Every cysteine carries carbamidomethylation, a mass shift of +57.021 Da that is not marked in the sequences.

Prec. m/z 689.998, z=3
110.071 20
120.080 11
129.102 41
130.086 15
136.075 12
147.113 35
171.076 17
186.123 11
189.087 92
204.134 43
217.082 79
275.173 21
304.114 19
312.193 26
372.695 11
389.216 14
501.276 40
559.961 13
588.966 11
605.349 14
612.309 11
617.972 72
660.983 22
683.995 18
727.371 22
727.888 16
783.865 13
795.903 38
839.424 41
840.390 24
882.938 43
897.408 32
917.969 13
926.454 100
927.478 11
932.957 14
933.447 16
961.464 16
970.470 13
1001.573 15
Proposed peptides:
1) SESSSHEDYIRQFLNAGK [99%]
Chemical formula: C88H134N26O32 | Monoisotopic mass: 2066.9657 Da | Bonds covered: 11 of 17 | Species: Homo sapiens | Measured neutral mass: 2066.972 Da
Peaks accounted for: [(926.454, "y16++"), (189.087, "a2"), (217.082, "b2"), (617.972, "y16+++"), (882.938, "y15++"), (204.134, "y2"), (839.424, "y14++"), (129.102, "y1-H2O"), (795.903, "y13++"), (147.113, "y1"), (897.408, "b15++"), (840.390, "b14++"), (727.371, "y12++"), (660.983, "y17+++"), (275.173, "y3"), (110.071, "imm. H"), (304.114, "b3"), (683.995, "precursor-H2O+++"), (130.086, "y1-NH3"), (605.349, "y10++"), (389.216, "y4"), (136.075, "imm. Y"), (186.123, "y2-H2O"), (120.080, "imm. F")]

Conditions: This one is from Homo sapiens. Which fragmentation method? HCD.